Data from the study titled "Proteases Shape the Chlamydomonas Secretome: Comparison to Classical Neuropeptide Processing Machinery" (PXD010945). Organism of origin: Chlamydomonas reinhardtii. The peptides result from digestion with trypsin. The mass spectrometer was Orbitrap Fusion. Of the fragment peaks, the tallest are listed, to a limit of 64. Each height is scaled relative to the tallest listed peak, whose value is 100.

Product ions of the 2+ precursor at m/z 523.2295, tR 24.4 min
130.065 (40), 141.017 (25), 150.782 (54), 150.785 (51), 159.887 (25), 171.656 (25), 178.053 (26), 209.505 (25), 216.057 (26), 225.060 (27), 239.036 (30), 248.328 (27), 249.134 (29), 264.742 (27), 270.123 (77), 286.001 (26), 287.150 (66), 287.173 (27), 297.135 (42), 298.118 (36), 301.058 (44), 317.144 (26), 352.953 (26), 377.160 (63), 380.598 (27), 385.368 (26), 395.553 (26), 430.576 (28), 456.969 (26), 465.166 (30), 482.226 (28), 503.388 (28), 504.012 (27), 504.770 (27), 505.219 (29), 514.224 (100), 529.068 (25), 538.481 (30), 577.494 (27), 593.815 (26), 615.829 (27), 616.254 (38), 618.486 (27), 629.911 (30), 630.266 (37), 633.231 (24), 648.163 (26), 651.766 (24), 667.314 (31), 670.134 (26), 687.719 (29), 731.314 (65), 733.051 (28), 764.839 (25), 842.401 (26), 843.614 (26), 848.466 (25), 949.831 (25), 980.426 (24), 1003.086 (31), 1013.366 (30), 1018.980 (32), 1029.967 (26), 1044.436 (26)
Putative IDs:
1. QWTAM[+15.9949]HAQG, fairly confident, 90%
Theoretical neutral mass: 1044.4447 Da; Intensity explained: 23%; Protein: Uncharacterized protein (CHLRE_01g026600v5, A8HQ77); Location: 150-158; Taxon: Chlamydomonas reinhardtii
What each peak is:
130.065 40 unassigned
141.017 25 unassigned
150.782 54 unassigned
150.785 51 unassigned
159.887 25 unassigned
171.656 25 unassigned
178.053 26 unassigned
209.505 25 unassigned
216.057 26 unassigned
225.060 27 unassigned
239.036 30 unassigned
248.328 27 unassigned
249.134 29 unassigned
264.742 27 unassigned
270.123 77 unassigned
286.001 26 unassigned
287.150 66 a2
287.173 27 unassigned
297.135 42 b2-H2O
298.118 36 b2-NH3
301.058 44 unassigned
317.144 26 unassigned
352.953 26 unassigned
377.160 63 b6-H2O++
380.598 27 unassigned
385.368 26 unassigned
395.553 26 unassigned
430.576 28 unassigned
456.969 26 unassigned
465.166 30 unassigned
482.226 28 unassigned
503.388 28 unassigned
504.012 27 unassigned
504.770 27 unassigned
505.219 29 unassigned
514.224 100 p-H2O++
529.068 25 unassigned
538.481 30 unassigned
577.494 27 unassigned
593.815 26 unassigned
615.829 27 unassigned
616.254 38 b5-H2O
618.486 27 unassigned
629.911 30 unassigned
630.266 37 y6
633.231 24 unassigned
648.163 26 unassigned
651.766 24 unassigned
667.314 31 y7-CH4SO
670.134 26 unassigned
687.719 29 unassigned
731.314 65 y7
733.051 28 unassigned
764.839 25 unassigned
842.401 26 unassigned
843.614 26 unassigned
848.466 25 unassigned
949.831 25 unassigned
980.426 24 unassigned
1003.086 31 unassigned
1013.366 30 unassigned
1018.980 32 unassigned
1029.967 26 unassigned
1044.436 26 unassigned